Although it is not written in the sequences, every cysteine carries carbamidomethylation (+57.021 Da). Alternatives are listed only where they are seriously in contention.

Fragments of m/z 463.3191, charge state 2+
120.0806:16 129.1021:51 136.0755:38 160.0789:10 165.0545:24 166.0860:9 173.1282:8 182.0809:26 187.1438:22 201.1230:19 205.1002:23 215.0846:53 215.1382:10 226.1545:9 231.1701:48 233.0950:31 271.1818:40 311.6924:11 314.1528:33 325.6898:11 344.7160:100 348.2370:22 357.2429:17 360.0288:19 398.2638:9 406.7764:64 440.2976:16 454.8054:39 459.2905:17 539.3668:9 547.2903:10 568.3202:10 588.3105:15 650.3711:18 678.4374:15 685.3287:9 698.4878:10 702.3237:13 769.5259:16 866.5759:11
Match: RAVIVRVL (99%)
Mods: none; Formula: C42H80N14O9; Explained intensity: 19%; Bonds covered: 5 of 7; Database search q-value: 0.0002; Species: Homo sapiens
Assignments: 231.17 is y2; 698.49 is y6; 769.53 is y7; 440.30 is b4; 539.37 is b5; 348.24 is b6 2+; 678.44 is b6-NH3; 454.81 is precursor-NH3 2+

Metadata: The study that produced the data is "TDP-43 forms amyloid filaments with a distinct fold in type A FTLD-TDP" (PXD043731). The sample was obtained from Homo sapiens. Protease used: chymotrypsin. Instrument: Orbitrap Eclipse, HCD.